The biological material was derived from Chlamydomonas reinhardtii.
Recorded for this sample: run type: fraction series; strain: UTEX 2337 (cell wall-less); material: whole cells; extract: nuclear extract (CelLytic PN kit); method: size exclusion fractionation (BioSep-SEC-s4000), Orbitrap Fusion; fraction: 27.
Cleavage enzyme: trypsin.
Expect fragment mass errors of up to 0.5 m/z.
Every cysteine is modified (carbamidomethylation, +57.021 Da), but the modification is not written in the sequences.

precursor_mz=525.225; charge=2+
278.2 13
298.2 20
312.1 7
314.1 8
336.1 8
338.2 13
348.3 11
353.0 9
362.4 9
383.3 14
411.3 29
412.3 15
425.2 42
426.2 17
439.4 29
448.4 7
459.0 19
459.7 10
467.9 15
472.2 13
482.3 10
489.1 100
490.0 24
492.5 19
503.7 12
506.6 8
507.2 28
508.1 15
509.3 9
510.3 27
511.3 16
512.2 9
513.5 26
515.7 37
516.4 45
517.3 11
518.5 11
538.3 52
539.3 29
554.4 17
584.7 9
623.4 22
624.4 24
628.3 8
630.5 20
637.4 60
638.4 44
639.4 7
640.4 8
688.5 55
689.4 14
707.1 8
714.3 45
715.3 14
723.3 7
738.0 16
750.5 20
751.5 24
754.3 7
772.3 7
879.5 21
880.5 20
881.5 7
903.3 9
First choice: DGYCYLMK
Est. probability: 0.90
Theoretical neutral mass: 1048.4358 Da
Protein's organism: Chlamydomonas reinhardtii
Observed mass: 1048.435 Da
Order taken from the database: Y5-L6
Matched peaks: 516.4 -> p-H2O^2, 714.3 -> y5, 439.4 -> y6^2, 554.4 -> y4, 467.9 -> y7^2, 715.3 -> y5 M+1, 278.2 -> y2, 903.3 -> b7, 336.1 -> b3, 772.3 -> b6, 754.3 -> b6-H2O